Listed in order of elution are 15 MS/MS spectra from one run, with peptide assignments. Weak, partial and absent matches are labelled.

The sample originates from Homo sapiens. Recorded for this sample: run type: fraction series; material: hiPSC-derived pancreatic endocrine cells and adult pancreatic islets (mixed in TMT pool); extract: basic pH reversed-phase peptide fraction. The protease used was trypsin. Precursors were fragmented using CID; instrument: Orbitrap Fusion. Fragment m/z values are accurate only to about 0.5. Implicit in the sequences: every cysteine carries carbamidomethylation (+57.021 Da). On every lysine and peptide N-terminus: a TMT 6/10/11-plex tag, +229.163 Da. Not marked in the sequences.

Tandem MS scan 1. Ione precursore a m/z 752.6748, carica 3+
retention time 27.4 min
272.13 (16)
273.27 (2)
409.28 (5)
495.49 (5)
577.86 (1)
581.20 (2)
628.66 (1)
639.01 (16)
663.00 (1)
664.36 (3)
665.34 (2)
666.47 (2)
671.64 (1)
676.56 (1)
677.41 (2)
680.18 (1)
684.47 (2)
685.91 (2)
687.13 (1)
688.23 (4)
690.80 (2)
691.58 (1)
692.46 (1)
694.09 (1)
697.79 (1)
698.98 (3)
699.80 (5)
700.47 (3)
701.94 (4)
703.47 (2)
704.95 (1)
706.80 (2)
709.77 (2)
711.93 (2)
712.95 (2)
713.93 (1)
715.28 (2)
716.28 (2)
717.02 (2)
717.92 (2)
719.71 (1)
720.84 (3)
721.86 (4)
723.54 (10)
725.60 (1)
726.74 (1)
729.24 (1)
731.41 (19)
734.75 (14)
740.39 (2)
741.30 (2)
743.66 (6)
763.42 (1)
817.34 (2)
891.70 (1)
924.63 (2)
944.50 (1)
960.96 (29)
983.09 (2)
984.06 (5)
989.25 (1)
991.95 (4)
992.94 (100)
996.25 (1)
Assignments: 272.13 y2, 495.49 b5^2, 992.94 b15^2, 684.47 b2-H2O, 740.39 b10-H2O^2, 984.06 b15-H2O^2
ID: KDDGDSM[+15.9949]CGGPGMSDPR (confidence 50%); else KDDGDSMCGGPGM[+15.9949]SDPR (confidence 40%)
Observed mass: 2255.003 Da

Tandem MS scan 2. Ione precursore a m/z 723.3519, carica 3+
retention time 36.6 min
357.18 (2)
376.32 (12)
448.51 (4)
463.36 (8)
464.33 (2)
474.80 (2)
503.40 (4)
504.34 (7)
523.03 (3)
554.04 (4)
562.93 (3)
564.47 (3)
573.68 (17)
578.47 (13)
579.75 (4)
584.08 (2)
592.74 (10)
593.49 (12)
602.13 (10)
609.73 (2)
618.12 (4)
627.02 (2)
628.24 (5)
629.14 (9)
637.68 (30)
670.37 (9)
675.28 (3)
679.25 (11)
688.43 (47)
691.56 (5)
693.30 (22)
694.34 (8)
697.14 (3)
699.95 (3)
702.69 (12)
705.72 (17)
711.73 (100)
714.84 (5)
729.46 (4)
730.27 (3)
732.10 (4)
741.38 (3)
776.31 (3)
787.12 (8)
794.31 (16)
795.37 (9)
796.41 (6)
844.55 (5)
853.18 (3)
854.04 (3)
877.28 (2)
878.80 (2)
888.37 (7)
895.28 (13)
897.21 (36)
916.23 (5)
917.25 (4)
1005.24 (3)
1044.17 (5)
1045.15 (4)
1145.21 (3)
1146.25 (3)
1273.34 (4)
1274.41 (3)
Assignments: 376.32 y1, 463.36 y2, 578.47 y3, 693.30 y4, 794.31 y5, 895.28 y6, 562.93 y9^2, 627.02 y10^2, 504.34 b2, 688.43 b4, 573.68 b8^2, 602.13 b9^2, 637.68 b10^2, 897.21 b15^2, 670.37 b4-H2O, 592.74 b9-H2O^2, 787.12 b13-H2O^2, 464.33 y2 isotope, 694.34 y4 isotope, 795.37 y5 isotope
ID: NCPSPMQTGATTDDSK (confidence 99%)
Modified residues: only the fixed ones
Calculated mass: 2167.0291 Da
Observed mass: 2167.034 Da
Order taken from the database: N1-C2, P3-S4, P5-M6

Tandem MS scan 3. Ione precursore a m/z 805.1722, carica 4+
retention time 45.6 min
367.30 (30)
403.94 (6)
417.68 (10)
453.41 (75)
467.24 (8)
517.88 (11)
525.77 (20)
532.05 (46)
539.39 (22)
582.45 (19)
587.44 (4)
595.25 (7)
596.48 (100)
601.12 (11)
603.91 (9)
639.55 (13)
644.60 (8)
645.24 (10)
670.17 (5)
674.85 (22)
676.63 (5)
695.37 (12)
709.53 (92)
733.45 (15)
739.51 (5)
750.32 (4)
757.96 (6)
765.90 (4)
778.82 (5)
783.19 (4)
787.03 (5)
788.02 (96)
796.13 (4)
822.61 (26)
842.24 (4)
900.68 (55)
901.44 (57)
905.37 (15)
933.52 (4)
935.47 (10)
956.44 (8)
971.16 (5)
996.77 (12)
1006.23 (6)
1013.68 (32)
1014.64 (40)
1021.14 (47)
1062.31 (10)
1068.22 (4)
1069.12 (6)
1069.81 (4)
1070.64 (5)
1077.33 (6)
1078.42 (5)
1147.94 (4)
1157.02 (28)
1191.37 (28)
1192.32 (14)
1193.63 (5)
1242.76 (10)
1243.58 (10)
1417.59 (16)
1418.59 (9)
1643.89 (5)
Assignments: 733.45 y2, 367.30 y2^2, 905.37 y4, 453.41 y4^2, 1077.33 y6, 539.39 y6^2, 603.91 y7^2, 639.55 y8^2, 674.85 y9^2, 739.51 y10^2, 788.02 y11^2, 525.77 y11^3, 901.44 y13^2, 601.12 y13^3, 1013.68 y15^2, 587.44 b1, 417.68 b3^2, 933.52 b4, 467.24 b4^2, 532.05 b5^2, 1191.37 b6, 596.48 b6^2, 645.24 b7^2, 1417.59 b8, 709.53 b8^2, 757.96 b9^2, 1643.89 b10, 822.61 b10^2, 935.47 b12^2, 971.16 b13^2, 1157.02 b17^2, 1242.76 b19^2, 778.82 y11-H2O^2, 956.44 y14-H2O^2, 1147.94 b17-H2O^2, 1192.32 b6 isotope, 1418.59 b8 isotope
ID: KSCVEEPEPEPEAAEGDGDKK (confidence 99%)
Modified residues: only the fixed ones
Calculated mass: 3216.6632 Da
Observed mass: 3216.660 Da
Order taken from the database: S2-C3, G16-D17, G18-D19

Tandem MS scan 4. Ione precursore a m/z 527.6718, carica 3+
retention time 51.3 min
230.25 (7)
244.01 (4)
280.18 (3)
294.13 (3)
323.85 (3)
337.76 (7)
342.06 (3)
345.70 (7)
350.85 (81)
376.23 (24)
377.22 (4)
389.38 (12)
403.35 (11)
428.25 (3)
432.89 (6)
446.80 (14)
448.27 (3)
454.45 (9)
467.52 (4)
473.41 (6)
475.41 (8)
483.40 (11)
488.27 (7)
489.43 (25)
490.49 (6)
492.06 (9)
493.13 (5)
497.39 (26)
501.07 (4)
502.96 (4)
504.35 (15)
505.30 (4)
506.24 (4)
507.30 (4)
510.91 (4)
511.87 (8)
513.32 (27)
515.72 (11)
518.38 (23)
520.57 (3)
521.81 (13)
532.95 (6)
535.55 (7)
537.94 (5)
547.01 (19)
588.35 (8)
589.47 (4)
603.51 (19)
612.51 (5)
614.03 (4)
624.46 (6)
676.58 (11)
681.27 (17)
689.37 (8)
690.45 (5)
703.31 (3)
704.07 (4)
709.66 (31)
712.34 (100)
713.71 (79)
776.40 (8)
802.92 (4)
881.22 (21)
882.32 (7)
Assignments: 376.23 y1, 489.43 y2, 588.35 y3, 689.37 y4, 776.40 y5, 454.45 y6^2, 403.35 b3^2, 446.80 b4^2, 497.39 b5^2, 547.01 b6^2, 603.51 b7^2, 521.81 parent-H2O^3, 377.22 y1 isotope, 490.49 y2 isotope, 589.47 y3 isotope
ID: KSMSTVLK (confidence 80%); else KSMSTVIK (confidence 15%)
Observed mass: 1579.994 Da

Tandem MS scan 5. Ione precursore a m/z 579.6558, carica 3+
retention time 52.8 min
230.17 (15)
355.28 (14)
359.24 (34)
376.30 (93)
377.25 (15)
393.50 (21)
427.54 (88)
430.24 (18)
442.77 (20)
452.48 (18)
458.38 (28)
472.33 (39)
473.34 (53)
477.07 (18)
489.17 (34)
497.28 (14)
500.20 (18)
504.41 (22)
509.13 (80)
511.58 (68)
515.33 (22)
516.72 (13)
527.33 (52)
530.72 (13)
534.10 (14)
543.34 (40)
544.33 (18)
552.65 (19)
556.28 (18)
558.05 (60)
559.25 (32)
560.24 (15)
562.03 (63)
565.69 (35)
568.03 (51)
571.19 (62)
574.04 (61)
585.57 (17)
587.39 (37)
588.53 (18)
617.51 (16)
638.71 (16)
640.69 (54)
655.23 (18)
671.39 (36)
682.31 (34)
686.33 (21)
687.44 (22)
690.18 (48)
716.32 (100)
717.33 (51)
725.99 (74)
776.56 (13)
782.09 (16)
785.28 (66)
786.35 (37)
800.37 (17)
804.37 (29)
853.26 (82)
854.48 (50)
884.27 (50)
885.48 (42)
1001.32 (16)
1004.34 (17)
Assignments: 458.38 y4, 587.39 y5, 716.32 y6, 853.26 y7, 427.54 y7^2, 477.07 y8^2, 534.10 y9^2, 430.24 b2, 543.34 b3, 671.39 b4, 785.28 b5, 884.27 b6, 442.77 b6^2, 511.58 b7^2, 640.69 b9^2, 782.09 b12^2, 515.33 a3, 690.18 y12^2 or b10^2, 544.33 b3 isotope, 588.53 y5 isotope, 717.33 y6 isotope, 786.35 b5 isotope
ID: EALQNVHEEVALR (confidence 99%)
Modified residues: only the fixed ones
Calculated mass: 1735.9420 Da
Observed mass: 1735.946 Da
Order taken from the database: E1-A2, V10-L12

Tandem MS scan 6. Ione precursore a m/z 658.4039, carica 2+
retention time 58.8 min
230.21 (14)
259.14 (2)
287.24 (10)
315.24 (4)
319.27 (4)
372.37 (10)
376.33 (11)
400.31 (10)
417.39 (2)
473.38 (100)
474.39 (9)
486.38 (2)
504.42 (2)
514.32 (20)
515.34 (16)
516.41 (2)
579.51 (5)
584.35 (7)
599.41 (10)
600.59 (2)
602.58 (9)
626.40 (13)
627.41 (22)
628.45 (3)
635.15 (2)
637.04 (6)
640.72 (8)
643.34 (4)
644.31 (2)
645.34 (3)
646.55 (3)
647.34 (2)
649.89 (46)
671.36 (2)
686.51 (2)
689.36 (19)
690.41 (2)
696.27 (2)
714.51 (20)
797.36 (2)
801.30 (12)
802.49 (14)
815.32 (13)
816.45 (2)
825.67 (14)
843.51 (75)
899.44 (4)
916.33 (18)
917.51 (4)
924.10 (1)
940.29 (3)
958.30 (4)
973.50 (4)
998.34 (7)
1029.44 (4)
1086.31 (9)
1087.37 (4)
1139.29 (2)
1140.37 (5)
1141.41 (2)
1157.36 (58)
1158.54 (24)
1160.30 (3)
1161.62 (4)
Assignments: 376.33 y1, 473.38 y2, 602.58 y3, 689.36 y4, 802.49 y5, 287.24 b1, 400.31 b2, 514.32 b3, 627.41 b4, 714.51 b5, 843.51 b6, 584.35 y3-H2O, 671.36 y4-H2O, 899.44 y6-NH3, 259.14 a1, 372.37 a2, 486.38 a3, 599.41 a4, 686.51 a5, 649.89 parent-H2O^2, 474.39 y2 isotope, 628.45 b4 isotope, 690.41 y4 isotope
ID: GINLSEPK (confidence 99%)
Modified residues: only the fixed ones
Calculated mass: 1314.7913 Da
Observed mass: 1314.793 Da
Order taken from the database: none

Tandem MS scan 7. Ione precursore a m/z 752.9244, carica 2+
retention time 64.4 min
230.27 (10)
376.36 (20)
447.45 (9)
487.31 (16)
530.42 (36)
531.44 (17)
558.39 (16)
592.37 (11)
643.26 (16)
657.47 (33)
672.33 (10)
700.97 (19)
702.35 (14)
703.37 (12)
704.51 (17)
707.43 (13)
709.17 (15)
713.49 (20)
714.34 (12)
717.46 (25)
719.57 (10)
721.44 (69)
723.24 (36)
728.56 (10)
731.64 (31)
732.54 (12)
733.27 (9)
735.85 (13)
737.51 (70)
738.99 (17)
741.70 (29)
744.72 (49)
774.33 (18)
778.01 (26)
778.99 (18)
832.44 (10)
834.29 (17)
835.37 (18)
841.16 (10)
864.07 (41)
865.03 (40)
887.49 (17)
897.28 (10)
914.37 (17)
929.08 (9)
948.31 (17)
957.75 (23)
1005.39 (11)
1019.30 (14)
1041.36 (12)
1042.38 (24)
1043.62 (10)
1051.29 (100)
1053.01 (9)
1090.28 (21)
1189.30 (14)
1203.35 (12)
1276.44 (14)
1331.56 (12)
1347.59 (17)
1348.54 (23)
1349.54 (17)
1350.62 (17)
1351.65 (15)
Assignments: 487.31 y4, 558.39 y5, 1041.36 y9, 592.37 b3, 834.29 b5
ID: SFQNQIAAIQR (confidence 70%)
Observed mass: 1503.834 Da

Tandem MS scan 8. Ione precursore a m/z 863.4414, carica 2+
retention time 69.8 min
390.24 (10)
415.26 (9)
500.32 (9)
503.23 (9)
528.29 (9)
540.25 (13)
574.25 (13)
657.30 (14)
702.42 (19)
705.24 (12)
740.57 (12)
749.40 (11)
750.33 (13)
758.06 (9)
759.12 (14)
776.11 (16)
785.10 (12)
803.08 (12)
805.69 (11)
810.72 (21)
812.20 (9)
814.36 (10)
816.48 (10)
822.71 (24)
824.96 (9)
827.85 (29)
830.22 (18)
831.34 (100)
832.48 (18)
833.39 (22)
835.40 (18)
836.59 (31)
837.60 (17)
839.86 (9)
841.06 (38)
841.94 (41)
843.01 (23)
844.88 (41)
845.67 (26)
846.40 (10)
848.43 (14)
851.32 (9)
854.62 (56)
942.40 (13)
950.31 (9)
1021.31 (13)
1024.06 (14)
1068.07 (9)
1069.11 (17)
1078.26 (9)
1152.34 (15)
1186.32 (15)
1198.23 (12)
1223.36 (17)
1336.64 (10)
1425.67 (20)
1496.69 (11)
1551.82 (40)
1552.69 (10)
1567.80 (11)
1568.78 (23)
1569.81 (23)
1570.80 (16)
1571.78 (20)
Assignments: 705.24 y7, 776.11 y8, 1152.34 y11, 1223.36 y12, 1336.64 y13, 390.24 b1, 503.23 b2, 574.25 b3, 702.42 b4, 950.31 b6, 1021.31 b7, 1551.82 b13, 854.62 parent-H2O^2, 1552.69 b13 isotope
ID: CLAQTFATGEVSGR (confidence 99%)
Modified residues: only the fixed ones
Calculated mass: 1724.8719 Da
Observed mass: 1724.868 Da
Order taken from the database: T5-F6, T8-G13

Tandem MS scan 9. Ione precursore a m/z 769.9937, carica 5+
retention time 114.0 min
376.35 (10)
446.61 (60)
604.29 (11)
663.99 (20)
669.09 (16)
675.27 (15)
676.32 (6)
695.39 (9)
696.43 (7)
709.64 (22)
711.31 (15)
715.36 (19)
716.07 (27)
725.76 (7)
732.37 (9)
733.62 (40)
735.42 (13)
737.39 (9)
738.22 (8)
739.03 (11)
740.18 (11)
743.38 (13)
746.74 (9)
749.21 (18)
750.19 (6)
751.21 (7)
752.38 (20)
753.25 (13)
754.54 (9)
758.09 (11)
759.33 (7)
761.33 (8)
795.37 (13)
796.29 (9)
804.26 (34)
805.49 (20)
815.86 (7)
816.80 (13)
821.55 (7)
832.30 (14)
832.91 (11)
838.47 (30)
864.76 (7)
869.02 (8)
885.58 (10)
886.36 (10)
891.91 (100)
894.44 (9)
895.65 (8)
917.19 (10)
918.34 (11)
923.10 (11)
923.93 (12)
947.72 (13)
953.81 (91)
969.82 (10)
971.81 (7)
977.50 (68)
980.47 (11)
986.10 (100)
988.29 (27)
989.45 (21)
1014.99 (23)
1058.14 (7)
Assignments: 446.61 y5^2, 695.39 y9^2, 953.81 y18^3, 977.50 y19^3, 604.29 b3, 675.27 b4, 804.26 b5, 988.29 b7, 986.10 b20^3 or y12-H2O^2, 676.32 b4 isotope, 989.45 b7 isotope
ID: YPNAELAWCQEEHKNQGYYDYVKPR (confidence 98%)
Modified residues: only the fixed ones
Calculated mass: 3844.9240 Da
Observed mass: 3844.932 Da
Order taken from the database: Y1-N3, W8-Q16, G17-D20, Y21-R25

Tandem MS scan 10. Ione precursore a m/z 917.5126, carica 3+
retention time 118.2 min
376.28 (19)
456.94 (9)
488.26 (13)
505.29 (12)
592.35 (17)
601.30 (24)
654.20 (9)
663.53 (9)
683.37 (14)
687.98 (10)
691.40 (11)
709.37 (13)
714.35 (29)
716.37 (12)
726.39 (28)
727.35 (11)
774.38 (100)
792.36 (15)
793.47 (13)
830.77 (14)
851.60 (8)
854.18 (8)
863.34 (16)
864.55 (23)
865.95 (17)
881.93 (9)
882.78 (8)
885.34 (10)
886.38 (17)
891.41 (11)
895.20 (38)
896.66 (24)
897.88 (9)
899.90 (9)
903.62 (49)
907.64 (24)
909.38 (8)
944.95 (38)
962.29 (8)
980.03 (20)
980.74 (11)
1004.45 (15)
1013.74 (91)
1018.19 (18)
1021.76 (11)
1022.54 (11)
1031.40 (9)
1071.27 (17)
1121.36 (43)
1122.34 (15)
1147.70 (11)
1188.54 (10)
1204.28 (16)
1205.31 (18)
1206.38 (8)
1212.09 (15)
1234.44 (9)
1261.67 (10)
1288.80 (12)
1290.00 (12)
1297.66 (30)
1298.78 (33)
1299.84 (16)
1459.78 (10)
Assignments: 376.28 y1, 505.29 y2, 592.35 y3, 691.40 y4, 792.36 y5, 863.34 y6, 962.29 y7, 1018.19 y15^2, 1212.09 y18^2, 687.98 b8^2, 774.38 b10^2, 830.77 b11^2, 895.20 b12^2, 944.95 b13^2, 980.03 b14^2, 1188.54 b18^2, 488.26 y2-NH3, 1071.27 b16-H2O^2, 716.37 b4 or b9^2
ID: VEEESITKGDLEVATVSEK (confidence 99%)
Modified residues: only the fixed ones
Calculated mass: 2749.5206 Da
Observed mass: 2749.516 Da
Order taken from the database: S5-K8, G9-D10

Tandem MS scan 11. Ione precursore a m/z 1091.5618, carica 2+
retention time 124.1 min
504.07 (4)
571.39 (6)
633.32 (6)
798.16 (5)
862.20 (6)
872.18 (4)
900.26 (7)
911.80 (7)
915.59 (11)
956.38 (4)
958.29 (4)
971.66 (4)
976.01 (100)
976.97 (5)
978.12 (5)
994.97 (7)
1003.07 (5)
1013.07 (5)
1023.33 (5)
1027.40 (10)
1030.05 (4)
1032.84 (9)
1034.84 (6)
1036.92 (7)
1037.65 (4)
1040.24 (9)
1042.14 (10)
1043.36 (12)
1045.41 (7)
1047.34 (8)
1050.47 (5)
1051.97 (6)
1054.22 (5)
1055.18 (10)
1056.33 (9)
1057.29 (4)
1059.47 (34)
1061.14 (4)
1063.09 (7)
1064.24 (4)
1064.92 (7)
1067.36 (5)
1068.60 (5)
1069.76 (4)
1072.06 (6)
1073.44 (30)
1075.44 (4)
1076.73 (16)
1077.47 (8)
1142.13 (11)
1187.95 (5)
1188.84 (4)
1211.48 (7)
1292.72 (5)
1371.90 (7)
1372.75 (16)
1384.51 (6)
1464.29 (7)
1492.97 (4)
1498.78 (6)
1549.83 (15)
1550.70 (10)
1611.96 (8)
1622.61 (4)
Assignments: 798.16 y7, 1040.24 y9, 1549.83 y14, 504.07 b2, 900.26 b6, 1142.13 b8, 1384.51 b10, 1498.78 b11, 1611.96 b12, 1023.33 y9-NH3, 872.18 a6, 1550.70 y14 isotope
ID: CNEGPILELENLPQNGR (confidence 90%)
Modified residues: only the fixed ones
Calculated mass: 2181.1051 Da
Observed mass: 2181.109 Da
Order taken from the database: C1-N2, G4-I6, L7-E8, L9-E10, P13-R17

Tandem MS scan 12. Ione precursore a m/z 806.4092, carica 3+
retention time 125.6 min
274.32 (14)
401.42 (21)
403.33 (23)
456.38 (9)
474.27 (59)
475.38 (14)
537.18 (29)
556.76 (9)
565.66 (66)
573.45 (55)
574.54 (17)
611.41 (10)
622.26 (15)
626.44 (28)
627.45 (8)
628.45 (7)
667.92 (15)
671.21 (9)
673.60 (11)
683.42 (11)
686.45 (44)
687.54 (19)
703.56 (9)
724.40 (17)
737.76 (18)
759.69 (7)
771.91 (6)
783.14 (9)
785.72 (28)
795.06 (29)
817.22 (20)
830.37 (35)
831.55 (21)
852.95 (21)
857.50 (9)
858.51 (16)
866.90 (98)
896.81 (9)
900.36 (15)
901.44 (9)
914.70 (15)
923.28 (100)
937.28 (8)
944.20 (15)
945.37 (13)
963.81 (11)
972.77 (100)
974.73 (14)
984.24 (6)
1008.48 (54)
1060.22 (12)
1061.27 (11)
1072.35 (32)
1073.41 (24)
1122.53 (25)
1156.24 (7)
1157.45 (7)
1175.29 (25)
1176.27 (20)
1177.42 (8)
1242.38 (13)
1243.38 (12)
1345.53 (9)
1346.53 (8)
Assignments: 274.32 y2, 403.33 y3, 474.27 y4, 573.45 y5, 686.45 y6, 900.36 y8, 673.60 y12^2, 737.76 y13^2, 896.81 y16^2, 401.42 b2, 626.44 b4, 683.42 b5, 830.37 b6, 622.26 b10^2, 759.69 b12^2, 817.22 b13^2, 866.90 b14^2, 923.28 b15^2, 972.77 b16^2, 1008.48 b17^2, 1122.53 b19^2, 456.38 y4-H2O, 1157.45 y10-H2O, 857.50 b14-H2O^2, 963.81 b16-H2O^2, 785.72 y7 or y14-H2O^2, 1072.35 b18^2 or b8, 475.38 y4 isotope, 574.54 y5 isotope, 627.45 b4 isotope, 687.54 y6 isotope, 831.55 b6 isotope, 901.44 y8 isotope
ID: GNPQGFNQGLDCDVIVAEVR (confidence 99%)
Modified residues: only the fixed ones
Calculated mass: 2416.2008 Da
Observed mass: 2416.206 Da
Order taken from the database: G1-N2, P3-Q4, G9-L10, D11-C12

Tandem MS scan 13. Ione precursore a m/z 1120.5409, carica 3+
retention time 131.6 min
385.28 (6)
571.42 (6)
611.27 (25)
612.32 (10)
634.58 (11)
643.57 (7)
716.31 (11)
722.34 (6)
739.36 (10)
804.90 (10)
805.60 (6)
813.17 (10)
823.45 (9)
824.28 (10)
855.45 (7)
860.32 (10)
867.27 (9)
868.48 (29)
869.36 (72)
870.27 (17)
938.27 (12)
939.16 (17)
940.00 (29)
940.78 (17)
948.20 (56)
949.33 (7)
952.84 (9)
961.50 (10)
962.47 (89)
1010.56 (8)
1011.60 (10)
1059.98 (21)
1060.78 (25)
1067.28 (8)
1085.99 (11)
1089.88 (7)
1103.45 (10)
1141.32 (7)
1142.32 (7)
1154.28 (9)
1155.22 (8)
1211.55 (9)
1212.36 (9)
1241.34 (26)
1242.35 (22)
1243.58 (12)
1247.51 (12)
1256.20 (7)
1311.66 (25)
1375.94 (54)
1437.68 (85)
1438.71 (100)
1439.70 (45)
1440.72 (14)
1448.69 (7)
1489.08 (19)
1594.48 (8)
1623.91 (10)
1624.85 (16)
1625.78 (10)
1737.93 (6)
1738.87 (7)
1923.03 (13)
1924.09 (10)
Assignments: 385.28 y3, 611.27 y5, 739.36 y6, 867.27 y7, 938.27 y8, 1067.28 y9, 1154.28 y10, 1241.34 y11, 1437.68 y13, 1623.91 y14, 1141.32 b8, 571.42 b8^2, 643.57 b10^2, 1448.69 b11, 804.90 b12^2, 869.36 b13^2, 1923.03 b14, 1010.56 b15^2, 1059.98 b16^2, 1103.45 b17^2, 1247.51 b20^2, 722.34 y6-NH3, 952.84 b14-H2O^2, 860.32 b13-NH3^2 or b13-H2O^2, 612.32 y5 isotope, 1242.35 y11 isotope, 1924.09 b14 isotope
ID: LLVSCHSDGSYCQWPVSSEAQQPEPLR (confidence 99%)
Modified residues: only the fixed ones
Calculated mass: 3358.5914 Da
Observed mass: 3358.601 Da
Order taken from the database: L1-D8, G9-S10, P23-E24, P25-R27

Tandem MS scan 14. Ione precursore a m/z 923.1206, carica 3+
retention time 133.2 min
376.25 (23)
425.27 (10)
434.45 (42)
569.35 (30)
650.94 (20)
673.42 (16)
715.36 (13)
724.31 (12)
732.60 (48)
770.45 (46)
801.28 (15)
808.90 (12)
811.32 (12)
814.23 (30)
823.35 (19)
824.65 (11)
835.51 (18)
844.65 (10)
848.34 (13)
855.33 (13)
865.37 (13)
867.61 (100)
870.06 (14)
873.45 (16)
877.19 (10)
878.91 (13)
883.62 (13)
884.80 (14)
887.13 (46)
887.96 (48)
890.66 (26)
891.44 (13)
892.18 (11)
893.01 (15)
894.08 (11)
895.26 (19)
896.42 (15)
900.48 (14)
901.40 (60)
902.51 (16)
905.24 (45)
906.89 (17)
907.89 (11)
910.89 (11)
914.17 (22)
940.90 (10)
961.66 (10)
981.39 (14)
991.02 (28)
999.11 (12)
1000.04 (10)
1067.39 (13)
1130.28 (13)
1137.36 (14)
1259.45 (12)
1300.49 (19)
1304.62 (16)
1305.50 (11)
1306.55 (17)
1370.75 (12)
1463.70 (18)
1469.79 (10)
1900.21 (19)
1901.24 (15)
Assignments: 376.25 y1, 673.42 y4, 770.45 y5, 867.61 y6, 434.45 y6^2, 1304.62 y9, 724.31 b4, 823.35 b5, 1300.49 b9, 650.94 b9^2, 1463.70 b10, 732.60 b10^2, 814.23 b11^2, 1305.50 y9 isotope
ID: YVTMVENAYYYCNPPPAEK (confidence 99%)
Modified residues: only the fixed ones
Calculated mass: 2766.3439 Da
Observed mass: 2766.340 Da
Order taken from the database: Y1-M4, E6-Y9, C12-N13, P16-E18

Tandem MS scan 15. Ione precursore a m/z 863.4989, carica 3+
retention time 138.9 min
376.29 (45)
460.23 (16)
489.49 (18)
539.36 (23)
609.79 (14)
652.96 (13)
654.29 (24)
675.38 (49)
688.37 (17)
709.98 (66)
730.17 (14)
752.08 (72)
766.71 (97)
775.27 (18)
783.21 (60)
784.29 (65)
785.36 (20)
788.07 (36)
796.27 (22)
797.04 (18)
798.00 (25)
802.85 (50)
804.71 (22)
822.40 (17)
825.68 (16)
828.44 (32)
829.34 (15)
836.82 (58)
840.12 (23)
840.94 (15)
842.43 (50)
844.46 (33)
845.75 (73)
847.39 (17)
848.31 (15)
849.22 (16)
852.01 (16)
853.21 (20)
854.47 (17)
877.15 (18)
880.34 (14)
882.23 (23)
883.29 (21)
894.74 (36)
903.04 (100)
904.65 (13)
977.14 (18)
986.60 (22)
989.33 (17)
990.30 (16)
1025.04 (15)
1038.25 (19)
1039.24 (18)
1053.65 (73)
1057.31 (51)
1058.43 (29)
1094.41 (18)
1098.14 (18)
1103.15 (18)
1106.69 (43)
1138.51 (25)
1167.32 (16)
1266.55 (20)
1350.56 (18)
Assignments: 376.29 y1, 652.96 b7^2, 709.98 b8^2, 766.71 b9^2, 986.60 b13^2, 1098.14 b15-H2O^2
ID: KNTEYPLNLPVEDIQK (confidence 85%)
Modified residues: only the fixed ones
Calculated mass: 2587.4830 Da
Observed mass: 2587.475 Da
Order taken from the database: K1-L7, P10-D13, I14-Q15